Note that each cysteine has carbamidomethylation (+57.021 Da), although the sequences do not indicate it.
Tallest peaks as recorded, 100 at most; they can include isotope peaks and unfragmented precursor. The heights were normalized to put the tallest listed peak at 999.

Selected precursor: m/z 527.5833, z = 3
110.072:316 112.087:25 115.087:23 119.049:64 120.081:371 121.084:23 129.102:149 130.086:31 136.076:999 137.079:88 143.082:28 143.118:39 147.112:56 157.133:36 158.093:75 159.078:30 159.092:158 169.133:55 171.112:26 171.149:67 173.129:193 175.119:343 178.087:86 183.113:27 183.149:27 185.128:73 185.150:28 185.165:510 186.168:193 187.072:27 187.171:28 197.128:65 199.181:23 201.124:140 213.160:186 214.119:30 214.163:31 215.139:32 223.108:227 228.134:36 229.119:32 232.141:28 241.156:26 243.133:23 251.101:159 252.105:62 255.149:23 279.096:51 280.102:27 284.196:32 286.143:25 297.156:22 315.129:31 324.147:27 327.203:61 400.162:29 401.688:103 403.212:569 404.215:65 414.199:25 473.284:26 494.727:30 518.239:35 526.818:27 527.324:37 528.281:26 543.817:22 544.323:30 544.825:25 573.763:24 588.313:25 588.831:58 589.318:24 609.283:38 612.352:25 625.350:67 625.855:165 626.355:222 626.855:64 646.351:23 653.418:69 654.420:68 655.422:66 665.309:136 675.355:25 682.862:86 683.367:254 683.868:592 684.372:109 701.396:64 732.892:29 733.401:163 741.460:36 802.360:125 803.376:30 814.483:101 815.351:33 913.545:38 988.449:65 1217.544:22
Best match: YSIAASWHFDPMR - 99%
Modified residues: none | Elemental formula: C73H101N19O19S | Bonds covered: 9 of 12 | Observed mass: 1579.728 Da | Order not fixed by the main ion series: Y1-S2, A5-S6, P11-M12
Identified fragments: 175.119 is y1 +R; 403.212 is y3 +PM; 518.239 is y4 +D; 665.309 is y5 +F; 802.360 is y6 +H; 401.688 is y6^2; 988.449 is y7 +W; 494.727 is y7^2; 573.763 is y9^2 +AS; 1217.544 is y10 +A; 609.283 is y10^2; 251.101 is b2 +YS; 158.093 is y1-NH3; 223.108 is a2; 115.087 is int(AA-CO); 143.082 is int(AA); 157.133 is int(IA-CO); 159.078 is int(AS); 173.129 is int(SI-CO); 183.113 is int(SI-H2O); 185.128 is int(IA); 201.124 is int(SI); 324.147 is int(WH); 400.162 is int(HFD); 110.072 is immonium H; 112.087 is immonium R-NH3; 120.081 is immonium F; 136.076 is immonium Y; 159.092 is immonium W; 121.084 is immonium F+i; 137.079 is immonium Y+i; 252.105 is b2+i; 404.215 is y3+i

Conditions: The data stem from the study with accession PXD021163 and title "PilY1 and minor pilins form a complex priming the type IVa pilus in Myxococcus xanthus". This sample is of Myxococcus xanthus DK 1622 origin. Recorded for this sample: strain: DK1622 derivative. Cleaved with trypsin. MS used: Q Exactive.